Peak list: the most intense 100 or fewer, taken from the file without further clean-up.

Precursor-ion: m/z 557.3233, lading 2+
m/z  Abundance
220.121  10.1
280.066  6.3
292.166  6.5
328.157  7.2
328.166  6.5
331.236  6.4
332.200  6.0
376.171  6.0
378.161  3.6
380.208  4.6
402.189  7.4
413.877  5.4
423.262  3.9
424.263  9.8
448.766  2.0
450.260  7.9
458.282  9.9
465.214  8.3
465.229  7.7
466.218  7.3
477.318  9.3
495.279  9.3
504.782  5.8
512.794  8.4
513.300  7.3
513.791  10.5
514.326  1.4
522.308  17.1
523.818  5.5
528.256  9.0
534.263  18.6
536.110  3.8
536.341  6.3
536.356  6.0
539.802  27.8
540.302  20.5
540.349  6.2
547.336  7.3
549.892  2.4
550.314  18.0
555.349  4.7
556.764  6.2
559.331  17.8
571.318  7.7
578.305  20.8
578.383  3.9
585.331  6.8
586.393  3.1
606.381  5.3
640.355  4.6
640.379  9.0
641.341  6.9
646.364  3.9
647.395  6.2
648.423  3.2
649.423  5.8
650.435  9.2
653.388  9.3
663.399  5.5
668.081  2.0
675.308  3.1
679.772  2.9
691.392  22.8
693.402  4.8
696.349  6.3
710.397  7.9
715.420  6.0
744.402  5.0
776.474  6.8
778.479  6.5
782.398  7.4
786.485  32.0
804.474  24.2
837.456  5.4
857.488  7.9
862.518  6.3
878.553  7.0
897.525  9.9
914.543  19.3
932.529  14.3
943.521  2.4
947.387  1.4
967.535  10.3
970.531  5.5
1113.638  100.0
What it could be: {"AQQHLLLYK": "99%"}
Formula: C52H84N14O13
Calculated mass: 1112.6342 Da
Error: -2.0 ppm
Matched intensity: 37%
Bond coverage: 7 of 8
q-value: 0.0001
Protein's organism: Flavobacterium johnsoniae
Observed mass: 1112.632 Da
Ion assignments: precursor+ 1113.638, y6+ 786.485, b7+ 804.474, b6+ 691.392, b5+ 578.305, y7+ 914.543, b8+ 967.535, y7-NH3+ 897.525, internal-HLLL 477.318, b4+ 465.214, a7+ 776.474, y2-H2O+ 292.166, b3+ 328.166, y4+ 536.341, y5+ 649.423, y3+ 423.262

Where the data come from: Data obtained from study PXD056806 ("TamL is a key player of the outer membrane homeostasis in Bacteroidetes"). The sample under study is from Flavobacterium johnsoniae. The digesting enzyme was trypsin. The instrument used was timsTOF Pro.